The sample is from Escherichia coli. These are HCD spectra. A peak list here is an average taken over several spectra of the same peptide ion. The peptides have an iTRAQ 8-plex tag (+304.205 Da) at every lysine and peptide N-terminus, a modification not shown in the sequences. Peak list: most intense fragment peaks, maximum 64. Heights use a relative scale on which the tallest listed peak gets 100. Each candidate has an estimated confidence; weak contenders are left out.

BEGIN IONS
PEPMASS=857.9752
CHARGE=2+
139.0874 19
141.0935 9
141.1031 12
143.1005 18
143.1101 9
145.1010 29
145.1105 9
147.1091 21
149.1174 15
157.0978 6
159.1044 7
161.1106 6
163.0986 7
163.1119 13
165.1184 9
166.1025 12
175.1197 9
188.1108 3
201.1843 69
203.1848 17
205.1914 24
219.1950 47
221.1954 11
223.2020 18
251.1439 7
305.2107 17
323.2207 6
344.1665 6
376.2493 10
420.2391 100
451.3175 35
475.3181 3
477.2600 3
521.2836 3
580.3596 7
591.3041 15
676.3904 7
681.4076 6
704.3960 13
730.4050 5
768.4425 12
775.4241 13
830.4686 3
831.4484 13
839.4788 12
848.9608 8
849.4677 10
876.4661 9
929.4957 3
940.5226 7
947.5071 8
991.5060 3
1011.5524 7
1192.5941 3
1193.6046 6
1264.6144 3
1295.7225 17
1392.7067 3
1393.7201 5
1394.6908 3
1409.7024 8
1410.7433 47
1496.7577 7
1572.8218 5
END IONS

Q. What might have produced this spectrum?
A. N[+0.9840]GNLATASTEK
Confidence in the match: firm

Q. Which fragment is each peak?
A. 305.2107 cleaved tag | 420.2391 b1 | 451.3175 y1 | 477.2600 b2 | 580.3596 y2 | 591.3041 b3 | 681.4076 y3 | 768.4425 y4 | 775.4241 b5 | 839.4788 y5 | 848.9608 prec-18^2 | 849.4677 prec-17^2 | 876.4661 b6 | 929.4957 b7-18 | 940.5226 y6 | 947.5071 b7 | 1011.5524 y7 | 1295.7225 y10

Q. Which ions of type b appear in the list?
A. b1, b2, b3, b5, b6 and b7.

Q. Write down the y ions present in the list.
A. y1, y2, y3, y4, y5, y6, y7 and y10.

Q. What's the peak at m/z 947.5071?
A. m/z 947.5071 is identified as b7, representing the first 7 residues (NGNLATA), charge 1+.